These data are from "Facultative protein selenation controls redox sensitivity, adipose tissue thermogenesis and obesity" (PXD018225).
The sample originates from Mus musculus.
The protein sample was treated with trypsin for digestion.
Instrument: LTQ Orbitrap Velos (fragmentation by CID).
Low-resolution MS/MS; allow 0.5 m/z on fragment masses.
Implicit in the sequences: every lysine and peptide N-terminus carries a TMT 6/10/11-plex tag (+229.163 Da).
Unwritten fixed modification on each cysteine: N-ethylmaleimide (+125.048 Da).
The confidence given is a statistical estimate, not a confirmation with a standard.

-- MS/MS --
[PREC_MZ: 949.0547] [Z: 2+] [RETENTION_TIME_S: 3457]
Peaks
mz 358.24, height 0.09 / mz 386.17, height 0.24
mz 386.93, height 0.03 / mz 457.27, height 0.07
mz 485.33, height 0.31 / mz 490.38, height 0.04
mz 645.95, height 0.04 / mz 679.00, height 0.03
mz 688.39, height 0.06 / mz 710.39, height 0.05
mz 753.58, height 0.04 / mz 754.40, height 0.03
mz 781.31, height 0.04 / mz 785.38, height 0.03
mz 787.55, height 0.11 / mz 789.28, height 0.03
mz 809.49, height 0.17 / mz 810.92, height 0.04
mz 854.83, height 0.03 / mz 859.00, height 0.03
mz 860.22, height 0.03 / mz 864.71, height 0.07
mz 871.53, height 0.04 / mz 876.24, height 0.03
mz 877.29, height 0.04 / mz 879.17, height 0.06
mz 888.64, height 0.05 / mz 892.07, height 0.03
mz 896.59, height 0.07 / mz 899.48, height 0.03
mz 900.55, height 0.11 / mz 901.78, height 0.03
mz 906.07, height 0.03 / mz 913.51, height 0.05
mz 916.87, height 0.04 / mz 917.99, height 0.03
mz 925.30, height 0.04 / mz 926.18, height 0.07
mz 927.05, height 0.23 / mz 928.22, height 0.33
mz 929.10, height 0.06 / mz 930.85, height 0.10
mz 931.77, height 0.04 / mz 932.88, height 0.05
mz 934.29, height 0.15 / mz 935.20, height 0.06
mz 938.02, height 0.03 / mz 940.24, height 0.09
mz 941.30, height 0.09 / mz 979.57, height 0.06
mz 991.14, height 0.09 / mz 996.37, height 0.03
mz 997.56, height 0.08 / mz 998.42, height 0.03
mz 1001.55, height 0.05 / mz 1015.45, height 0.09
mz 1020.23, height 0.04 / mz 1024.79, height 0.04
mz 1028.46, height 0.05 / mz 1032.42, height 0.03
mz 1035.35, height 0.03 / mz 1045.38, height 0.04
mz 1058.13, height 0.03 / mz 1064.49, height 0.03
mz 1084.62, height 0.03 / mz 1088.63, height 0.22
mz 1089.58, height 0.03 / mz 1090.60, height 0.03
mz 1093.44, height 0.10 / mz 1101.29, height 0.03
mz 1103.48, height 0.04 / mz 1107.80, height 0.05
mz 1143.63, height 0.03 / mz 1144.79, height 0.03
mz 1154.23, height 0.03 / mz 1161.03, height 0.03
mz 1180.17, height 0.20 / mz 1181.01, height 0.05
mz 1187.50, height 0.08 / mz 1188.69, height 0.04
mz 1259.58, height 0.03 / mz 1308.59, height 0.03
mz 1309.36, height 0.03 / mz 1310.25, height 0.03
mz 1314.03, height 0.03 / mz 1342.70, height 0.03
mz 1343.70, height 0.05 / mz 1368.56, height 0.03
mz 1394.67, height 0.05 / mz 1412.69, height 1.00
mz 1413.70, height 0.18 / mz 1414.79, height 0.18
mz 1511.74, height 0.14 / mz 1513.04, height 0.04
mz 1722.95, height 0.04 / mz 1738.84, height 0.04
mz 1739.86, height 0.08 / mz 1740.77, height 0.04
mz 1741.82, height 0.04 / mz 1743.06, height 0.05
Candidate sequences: {"RVPGAPDSSLSPQK": "85%"}
Calculated mass: 1896.0835 Da
Mass error: +6.0 ppm
Share of listed intensity explained: 33%
Bond coverage: 4 of 13
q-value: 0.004
Protein's organism: Mus musculus
Measured neutral mass: 1896.095 Da
Order taken from the database: P3-A5, P6-L10, S11-K14
Peak assignments: y4 = 688.39, y9 = 1187.50, y12 = 1412.69, y13 = 1511.74, b1 = 386.17, b2 = 485.33, b5 = 710.39, y6-NH3 = 871.53, y12-H2O = 1394.67, a2 = 457.27, a1 or y1-H2O = 358.24, precursor-H2O 2+ = 940.24, y9 isotope = 1188.69, y12 isotope = 1413.70